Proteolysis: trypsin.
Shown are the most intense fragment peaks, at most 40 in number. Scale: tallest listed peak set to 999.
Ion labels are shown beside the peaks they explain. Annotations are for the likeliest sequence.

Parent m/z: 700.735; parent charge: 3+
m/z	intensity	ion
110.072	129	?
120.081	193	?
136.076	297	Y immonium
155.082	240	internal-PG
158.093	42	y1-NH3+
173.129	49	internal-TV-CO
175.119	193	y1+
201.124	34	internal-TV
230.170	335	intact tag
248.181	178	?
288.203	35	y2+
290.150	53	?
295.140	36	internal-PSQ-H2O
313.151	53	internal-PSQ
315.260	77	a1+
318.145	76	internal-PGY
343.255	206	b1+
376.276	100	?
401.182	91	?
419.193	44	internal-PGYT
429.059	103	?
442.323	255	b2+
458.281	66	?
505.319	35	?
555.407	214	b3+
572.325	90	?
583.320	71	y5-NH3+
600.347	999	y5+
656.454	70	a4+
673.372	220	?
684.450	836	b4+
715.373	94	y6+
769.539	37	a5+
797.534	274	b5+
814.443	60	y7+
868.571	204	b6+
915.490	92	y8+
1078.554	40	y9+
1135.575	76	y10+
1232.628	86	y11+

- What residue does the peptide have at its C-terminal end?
  R, that is, arginine.

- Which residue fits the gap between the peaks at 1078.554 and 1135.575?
  The residue mass of glycine (G) is 57.021, which matches the gap of 57.021.

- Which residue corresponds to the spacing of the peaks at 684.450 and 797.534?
  The step is 113.084; leucine or isoleucine (L/I) has residue mass 113.084 and matches it.

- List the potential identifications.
  [TMT6plex]-LVIEIAPGYTVDPSQLR
Probability: 99%
Alternatives: n/a

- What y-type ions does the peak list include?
  y1, y2, y5, y6, y7, y8, y9, y10 and y11.

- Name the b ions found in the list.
  b1, b2, b3, b4, b5 and b6.